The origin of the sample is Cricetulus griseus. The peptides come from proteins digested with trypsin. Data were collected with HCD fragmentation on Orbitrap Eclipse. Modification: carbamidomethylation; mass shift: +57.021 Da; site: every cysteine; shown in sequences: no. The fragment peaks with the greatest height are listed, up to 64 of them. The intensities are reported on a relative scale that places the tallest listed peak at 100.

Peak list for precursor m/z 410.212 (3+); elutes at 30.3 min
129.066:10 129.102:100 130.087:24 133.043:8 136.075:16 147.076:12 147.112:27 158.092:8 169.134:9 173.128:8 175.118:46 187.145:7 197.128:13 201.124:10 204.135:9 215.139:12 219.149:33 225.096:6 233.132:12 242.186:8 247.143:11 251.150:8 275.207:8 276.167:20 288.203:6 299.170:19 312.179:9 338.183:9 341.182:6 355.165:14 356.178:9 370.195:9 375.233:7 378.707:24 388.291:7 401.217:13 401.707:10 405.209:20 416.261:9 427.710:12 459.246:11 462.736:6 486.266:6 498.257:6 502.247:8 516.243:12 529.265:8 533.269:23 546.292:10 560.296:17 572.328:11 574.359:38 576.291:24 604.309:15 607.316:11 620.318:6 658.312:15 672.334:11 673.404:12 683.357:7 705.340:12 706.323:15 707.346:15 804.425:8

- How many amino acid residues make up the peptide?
  Residue count: 11.

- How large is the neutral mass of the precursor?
  First m/z − 1.00728, then × 3: 1227.614 Da.

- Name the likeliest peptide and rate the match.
  SSLHSLAQETR, high

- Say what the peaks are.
  147.08: a2, 158.09: y1-17, 175.12: y1, 276.17: y2, 405.21: y3, 462.74: y8-17^2, 516.24: y4-17, 533.27: y4, 604.31: y5, 607.32: b6-18, 804.43: y7

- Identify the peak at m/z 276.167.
  For m/z 276.167, the assignment is y2: the last 2 residues (TR), charge 1+.